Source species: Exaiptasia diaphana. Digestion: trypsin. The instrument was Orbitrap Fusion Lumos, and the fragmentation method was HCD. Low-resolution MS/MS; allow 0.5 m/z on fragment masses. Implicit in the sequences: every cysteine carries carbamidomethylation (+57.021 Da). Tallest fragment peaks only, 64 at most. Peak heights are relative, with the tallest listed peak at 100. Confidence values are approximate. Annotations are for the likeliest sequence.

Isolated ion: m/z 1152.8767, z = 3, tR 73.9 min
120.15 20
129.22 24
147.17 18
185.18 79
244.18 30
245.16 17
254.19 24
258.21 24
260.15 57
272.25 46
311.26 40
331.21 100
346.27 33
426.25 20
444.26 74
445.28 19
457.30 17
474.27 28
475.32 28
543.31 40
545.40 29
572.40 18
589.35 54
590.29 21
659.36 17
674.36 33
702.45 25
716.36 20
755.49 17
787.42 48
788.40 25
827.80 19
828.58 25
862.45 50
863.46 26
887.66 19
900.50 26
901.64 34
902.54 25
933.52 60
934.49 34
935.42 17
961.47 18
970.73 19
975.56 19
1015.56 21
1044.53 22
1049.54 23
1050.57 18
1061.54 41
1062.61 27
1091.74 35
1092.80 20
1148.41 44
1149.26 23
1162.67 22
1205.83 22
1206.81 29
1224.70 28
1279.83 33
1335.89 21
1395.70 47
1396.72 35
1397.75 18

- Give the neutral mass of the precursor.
  By the relation M = (m/z − 1.00728) × 3, M is 3455.608 Da.

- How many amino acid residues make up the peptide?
  30 residues long.

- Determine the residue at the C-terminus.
  Lysine, K.

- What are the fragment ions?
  [(147.17, "y1 +K"), (346.27, "y3 +AQ"), (475.32, "y4 +E"), (589.35, "y5 +N"), (702.45, "y6 +I"), (862.45, "y7 +C"), (933.52, "y8 +A"), (1061.54, "y9 +Q"), (1224.70, "y10 +Y"), (1395.70, "y12 +GN"), (970.73, "y16 2+"), (1091.74, "y18 2+ +KN"), (1148.41, "y19 2+ +I"), (1205.83, "y20 2+ +D"), (1335.89, "y22 2+ +LF"), (185.18, "b2 +[Acetyl]-AA"), (272.25, "b3 +S"), (444.26, "b5 +GD"), (543.31, "b6 +V"), (787.42, "b8 +DE"), (900.50, "b9 +L"), (1162.67, "b11 +FD"), (901.64, "b16 2+"), (258.21, "y2-NH3"), (457.30, "y4-H2O"), (572.40, "y5-NH3"), (1044.53, "y9-NH3"), (254.19, "b3-H2O"), (426.25, "b5-H2O"), (244.18, "a3"), (120.15, "imm F"), (445.28, "b5 13C"), (590.29, "y5 13C"), (788.40, "b8 13C"), (863.46, "y7 13C"), (934.49, "y8 13C"), (1062.61, "y9 13C"), (1396.72, "y12 13C")]

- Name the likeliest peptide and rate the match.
  [Acetyl]-AASGDVDELFDIKNHFFIGNYQACINEAQK
Posterior probability: 0.99

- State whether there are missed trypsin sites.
  Total missed: 1 (after K13).

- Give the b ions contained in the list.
  b2, b3, b5, b6, b8, b9, b11 and b16.